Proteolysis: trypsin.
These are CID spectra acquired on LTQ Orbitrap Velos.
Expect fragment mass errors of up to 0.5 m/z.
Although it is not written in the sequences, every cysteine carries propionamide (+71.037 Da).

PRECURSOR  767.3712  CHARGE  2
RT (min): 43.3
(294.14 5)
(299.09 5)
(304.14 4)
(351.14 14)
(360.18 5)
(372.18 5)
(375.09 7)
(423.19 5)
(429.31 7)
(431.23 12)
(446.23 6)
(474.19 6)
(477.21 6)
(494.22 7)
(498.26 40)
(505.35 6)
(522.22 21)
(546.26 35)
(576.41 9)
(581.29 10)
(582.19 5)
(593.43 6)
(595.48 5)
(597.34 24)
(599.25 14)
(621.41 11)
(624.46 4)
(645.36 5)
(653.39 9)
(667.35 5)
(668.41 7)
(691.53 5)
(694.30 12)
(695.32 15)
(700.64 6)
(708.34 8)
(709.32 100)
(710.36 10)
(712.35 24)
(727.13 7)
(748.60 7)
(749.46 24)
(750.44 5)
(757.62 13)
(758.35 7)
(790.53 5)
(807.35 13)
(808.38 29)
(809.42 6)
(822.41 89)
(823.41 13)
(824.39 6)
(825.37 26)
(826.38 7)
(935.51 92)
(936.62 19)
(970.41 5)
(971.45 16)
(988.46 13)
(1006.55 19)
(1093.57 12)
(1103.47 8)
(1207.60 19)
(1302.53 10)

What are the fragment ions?
  360.18 y3 +QGR
  431.23 y4 +A
  546.26 y5 +D
  709.32 y6 +Y
  822.41 y7 +L
  935.51 y8 +L
  1006.55 y9 +A
  1093.57 y10 +S
  1207.60 y11 +N
  599.25 b5
  712.35 b6 +L
  825.37 b7 +L
  988.46 b8 +Y
  1103.47 b9 +D
  1302.53 b11 +AQ
  423.19 b3-H2O
  581.29 b5-H2O
  694.30 b6-H2O
  695.32 b6-NH3
  807.35 b7-H2O
  808.38 b7-NH3
  970.41 b8-H2O
  971.45 b8-NH3
  299.09 a2
  758.35 precursor-H2O++
  710.36 y6 13C
  809.42 b7-NH3 13C
  823.41 y7 13C
  826.38 b7 13C
  936.62 y8 13C

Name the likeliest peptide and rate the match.
YYNSALLYDAQGR - 99%

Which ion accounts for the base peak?
Ion y6 is the peak at m/z 709.32: the last 6 residues (YDAQGR), charge 1+.

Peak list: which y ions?
y3, y4, y5, y6, y7, y8, y9, y10 and y11.

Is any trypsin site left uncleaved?
Zero.